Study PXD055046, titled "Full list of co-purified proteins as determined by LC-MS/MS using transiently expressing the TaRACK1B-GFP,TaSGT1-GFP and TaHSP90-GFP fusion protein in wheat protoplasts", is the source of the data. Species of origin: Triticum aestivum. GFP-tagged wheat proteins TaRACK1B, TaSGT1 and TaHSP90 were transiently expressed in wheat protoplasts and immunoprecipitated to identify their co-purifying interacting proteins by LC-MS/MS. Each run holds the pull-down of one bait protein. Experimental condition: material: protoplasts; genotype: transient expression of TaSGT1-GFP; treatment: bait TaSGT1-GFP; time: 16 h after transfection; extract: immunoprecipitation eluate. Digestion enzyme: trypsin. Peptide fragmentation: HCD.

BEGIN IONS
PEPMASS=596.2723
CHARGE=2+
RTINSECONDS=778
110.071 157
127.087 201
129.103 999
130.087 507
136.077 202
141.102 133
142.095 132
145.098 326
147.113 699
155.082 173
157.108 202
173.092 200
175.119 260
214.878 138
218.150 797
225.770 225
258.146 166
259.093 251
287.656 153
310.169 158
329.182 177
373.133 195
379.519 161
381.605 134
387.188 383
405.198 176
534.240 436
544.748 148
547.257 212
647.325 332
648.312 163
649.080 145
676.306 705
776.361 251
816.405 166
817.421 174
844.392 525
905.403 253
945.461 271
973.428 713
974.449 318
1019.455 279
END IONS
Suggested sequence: ATNEEIEEEK
Confidence: very strong
Mods: none; Error: -0.2 ppm; Explained intensity: 43%; Bonds covered: 7 of 9; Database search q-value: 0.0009; Specificity: one end was not made by the enzyme; Order not shown by the fragments: A1-T2
What each peak is:
mz,ion
147.113,y1
405.198,y3
534.240,y4
647.325,y5
776.361,y6
905.403,y7
1019.455,y8
173.092,b2
129.103,y1-18
130.087,y1-17
258.146,y2-18
387.188,y3-18
155.082,b2-18
145.098,a2
373.133,int NEE